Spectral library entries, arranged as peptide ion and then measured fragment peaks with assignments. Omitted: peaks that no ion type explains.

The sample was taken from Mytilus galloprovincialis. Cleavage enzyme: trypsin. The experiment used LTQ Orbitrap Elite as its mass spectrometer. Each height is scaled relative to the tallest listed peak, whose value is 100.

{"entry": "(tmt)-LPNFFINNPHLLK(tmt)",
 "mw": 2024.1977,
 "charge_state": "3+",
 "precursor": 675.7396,
 "peaks": [[110.071,29,"immonium H"],[120.081,81,"immonium F"],[207.124,11,"int(PH-CO)"],[212.103,22,"int(PN)"],[223.156,8,"int(HL-CO)"],[230.170,100,"cleaved tag"],[235.119,29,"int(PH)"],[251.150,8,"int(HL)"],[315.259,30,"a1"],[343.254,49,"b1"],[348.203,8,"int(PHL)"],[359.172,22,"int(PNF)"],[376.276,45,"y1"],[489.360,63,"y2"],[506.240,8,"int(PNFF)"],[554.350,51,"b3"],[602.444,70,"y3"],[673.424,26,"a4"],[701.419,63,"b4"],[739.502,22,"y4"],[820.495,12,"a5"],[836.556,24,"y5"],[848.488,50,"b5"],[961.571,9,"b6"],[1075.610,10,"b7"],[1189.646,11,"b8"]]}
Probability correct: 99%

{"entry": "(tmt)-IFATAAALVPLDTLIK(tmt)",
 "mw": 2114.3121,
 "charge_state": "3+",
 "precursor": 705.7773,
 "peaks": [[230.171,18,"cleaved tag"],[326.172,13,"int(PLD)"],[376.276,42,"y1"],[489.360,48,"y2"],[561.362,20,"b3"],[644.400,13,"b4-H2O"],[662.405,38,"b4"],[715.433,13,"b5-H2O"],[733.445,71,"b5"],[804.482,83,"b6"],[818.517,23,"y5"],[875.519,100,"b7"],[988.600,13,"b8"],[1028.656,24,"y7"]]}
Probability correct: 99%

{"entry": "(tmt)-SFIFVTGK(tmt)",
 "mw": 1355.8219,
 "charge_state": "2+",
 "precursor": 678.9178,
 "peaks": [[120.081,16,"immonium F"],[230.170,100,"cleaved tag"],[289.207,16,"a1"],[317.202,50,"b1"],[376.276,15,"y1"],[433.297,21,"y2"],[436.276,30,"a2"],[446.260,5,"b2-H2O"],[464.271,60,"b2"],[534.344,35,"y3"],[549.360,19,"a3"],[577.355,50,"b3"],[633.413,20,"y4"],[696.428,13,"a4"],[724.423,49,"b4"],[780.481,23,"y5"],[795.492,4,"a5"],[823.492,16,"b5"],[893.569,8,"y6"],[1040.627,5,"y7"],[1356.828,9,"precursor"]]}
Probability correct: 99%

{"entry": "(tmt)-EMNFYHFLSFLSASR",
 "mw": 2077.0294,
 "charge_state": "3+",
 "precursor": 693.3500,
 "peaks": [[110.071,100,"immonium H"],[120.080,59,"immonium F"],[136.076,42,"immonium Y"],[158.092,7,"y1-NH3"],[175.119,11,"y1"],[201.124,5,"int(LS)"],[207.113,7,"int(SF-CO)"],[230.170,14,"cleaved tag"],[233.165,7,"int(FL-CO)"],[235.108,6,"int(SF)"],[245.124,11,"y2-NH3"],[261.160,6,"int(FL)"],[330.181,9,"int(FLS-H2O)"],[348.192,9,"int(FLS)"],[359.213,12,"b1"],[420.224,6,"y4"],[490.253,27,"b2"],[533.304,6,"y5"],[576.301,9,"a3"],[604.296,92,"b3"],[680.370,7,"y6"],[723.369,39,"a4"],[751.365,82,"b4"],[767.406,27,"y7"],[880.488,33,"y8"],[886.427,19,"a5"],[914.427,51,"b5"],[1027.556,29,"y9"],[1164.611,9,"y10"]]}
Probability correct: 99%

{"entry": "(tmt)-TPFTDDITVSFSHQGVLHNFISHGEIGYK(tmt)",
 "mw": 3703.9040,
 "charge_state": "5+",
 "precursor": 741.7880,
 "peaks": [[110.071,51,"immonium H"],[120.081,12,"immonium F"],[173.128,15,"int(TV-CO)"],[201.123,11,"int(TV)"],[225.098,16,"int(SH)"],[230.170,29,"cleaved tag"],[331.218,40,"b1"],[332.109,9,"int(TDD)"],[376.275,20,"y1"],[400.275,13,"a2"],[539.339,12,"y2"],[547.346,7,"a3"],[575.338,48,"b3"],[576.231,7,"int(PFTDD)"],[596.360,47,"y3"],[676.385,11,"b4"],[709.445,22,"y4"],[791.412,19,"b5"],[838.484,9,"y5"],[895.508,41,"y6"],[906.439,100,"b6"],[1019.523,6,"b7"],[1032.569,18,"y7"],[1119.597,25,"y8"],[1900.012,10,"y15"]]}
Probability correct: 99%

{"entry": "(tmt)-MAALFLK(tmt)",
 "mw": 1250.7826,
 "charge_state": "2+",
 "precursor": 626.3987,
 "peaks": [[120.081,10,"immonium F"],[230.170,100,"cleaved tag"],[333.216,13,"a1"],[361.210,23,"b1"],[376.275,25,"y1"],[432.247,32,"b2"],[475.289,4,"a3"],[489.361,11,"y2"],[503.285,41,"b3"],[588.373,5,"a4"],[616.368,33,"b4"],[636.428,14,"y3"],[749.512,6,"y4"],[763.435,15,"b5"],[820.542,6,"y5"],[876.512,5,"b6"],[891.582,5,"y6"]]}
Probability correct: 99%